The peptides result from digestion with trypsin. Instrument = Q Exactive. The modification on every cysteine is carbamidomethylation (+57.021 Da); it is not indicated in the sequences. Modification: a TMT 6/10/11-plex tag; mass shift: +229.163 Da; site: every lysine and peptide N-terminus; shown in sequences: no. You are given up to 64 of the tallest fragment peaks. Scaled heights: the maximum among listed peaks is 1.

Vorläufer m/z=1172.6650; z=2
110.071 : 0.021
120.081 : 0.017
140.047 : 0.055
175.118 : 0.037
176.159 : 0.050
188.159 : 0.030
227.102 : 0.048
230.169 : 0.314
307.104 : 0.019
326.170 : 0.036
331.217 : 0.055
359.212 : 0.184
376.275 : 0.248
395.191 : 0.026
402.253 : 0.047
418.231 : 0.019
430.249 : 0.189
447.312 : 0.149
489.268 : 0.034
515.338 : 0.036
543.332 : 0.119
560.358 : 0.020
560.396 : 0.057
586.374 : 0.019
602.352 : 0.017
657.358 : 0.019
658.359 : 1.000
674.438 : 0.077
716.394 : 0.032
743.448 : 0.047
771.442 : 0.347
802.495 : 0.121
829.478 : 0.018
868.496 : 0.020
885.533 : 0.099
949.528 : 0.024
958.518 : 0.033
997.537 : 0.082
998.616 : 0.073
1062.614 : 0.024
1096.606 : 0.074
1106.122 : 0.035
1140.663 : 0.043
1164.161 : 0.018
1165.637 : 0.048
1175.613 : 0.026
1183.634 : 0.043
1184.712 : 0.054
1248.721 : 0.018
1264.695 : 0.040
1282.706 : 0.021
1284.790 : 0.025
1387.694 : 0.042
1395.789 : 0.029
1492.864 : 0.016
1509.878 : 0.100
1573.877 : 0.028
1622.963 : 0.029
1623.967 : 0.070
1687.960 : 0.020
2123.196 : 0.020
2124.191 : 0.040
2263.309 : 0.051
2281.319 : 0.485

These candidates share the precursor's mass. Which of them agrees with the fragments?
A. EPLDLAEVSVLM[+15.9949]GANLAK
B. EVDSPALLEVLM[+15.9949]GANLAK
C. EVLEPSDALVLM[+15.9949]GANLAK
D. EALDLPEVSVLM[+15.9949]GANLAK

D; EALDLPEVSVLM[+15.9949]GANLAK.

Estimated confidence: 99%
Interpreted peaks:
| m/z | ion |
|---|---|
| 227.10 | PE internal |
| 230.17 | cleaved tag |
| 326.17 | DLP internal |
| 331.22 | a1 |
| 359.21 | b1 |
| 376.28 | y1 |
| 402.25 | a2 |
| 430.25 | b2 |
| 447.31 | y2 |
| 515.34 | a3 |
| 543.33 | b3 |
| 560.40 | y3 |
| 658.36 | b4 |
| 674.44 | y4 |
| 743.45 | a5 |
| 771.44 | b5 |
| 802.50 | y6 |
| 868.50 | b6 |
| 885.53 | y7-64 |
| 949.53 | y7 |
| 997.54 | b7 |
| 998.62 | y8-64 |
| 1062.61 | y8 |
| 1096.61 | b8 |
| 1140.66 | prec-64^2 |
| 1165.64 | b9-18 |
| 1183.63 | b9 |
| 1184.71 | y10-64 |
| 1248.72 | y10 |
| 1264.70 | b10-18 |
| 1282.71 | b10 |
| 1395.79 | b11 |
| 1509.88 | y13-64 |
| 1573.88 | y13 |
| 1622.96 | y14-64 |